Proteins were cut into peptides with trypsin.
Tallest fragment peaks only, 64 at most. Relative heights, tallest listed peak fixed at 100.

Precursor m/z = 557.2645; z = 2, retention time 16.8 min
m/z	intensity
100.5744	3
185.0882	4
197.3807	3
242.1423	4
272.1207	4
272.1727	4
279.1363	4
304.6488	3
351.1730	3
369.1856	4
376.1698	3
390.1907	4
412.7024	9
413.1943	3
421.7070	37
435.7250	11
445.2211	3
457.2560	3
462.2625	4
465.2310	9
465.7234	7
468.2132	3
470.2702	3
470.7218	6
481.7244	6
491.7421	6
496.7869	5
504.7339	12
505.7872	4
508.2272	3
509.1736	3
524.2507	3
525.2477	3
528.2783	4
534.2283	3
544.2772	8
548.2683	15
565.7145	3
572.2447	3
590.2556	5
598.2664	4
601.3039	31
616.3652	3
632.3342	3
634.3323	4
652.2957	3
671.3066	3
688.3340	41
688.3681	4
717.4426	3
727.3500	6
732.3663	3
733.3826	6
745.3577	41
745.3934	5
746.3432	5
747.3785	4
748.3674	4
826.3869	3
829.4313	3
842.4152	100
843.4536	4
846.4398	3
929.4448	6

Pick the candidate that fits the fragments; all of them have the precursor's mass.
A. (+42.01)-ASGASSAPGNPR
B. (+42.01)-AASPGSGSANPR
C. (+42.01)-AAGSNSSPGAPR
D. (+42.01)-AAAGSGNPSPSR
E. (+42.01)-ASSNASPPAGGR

It is B, (+42.01)-AASPGSGSANPR.

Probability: 99%
Peak labels: 842.4152 y9, 745.3577 y8, 688.3340 y7, 421.7070 y9 2+, 601.3039 y6, 548.2683 precursor-H2O 2+, 465.2310 y10 2+, 412.7024 y9-H2O 2+, 544.2772 y5, 491.7421 y11-H2O 2+, 727.3500 y8-H2O, 929.4448 y10, 272.1727 y2, 369.1856 y3-NH3, 272.1207 b3, 457.2560 y4, 671.3066 y7-NH3, 413.1943 y9-NH3 2+, 351.1730 b4-H2O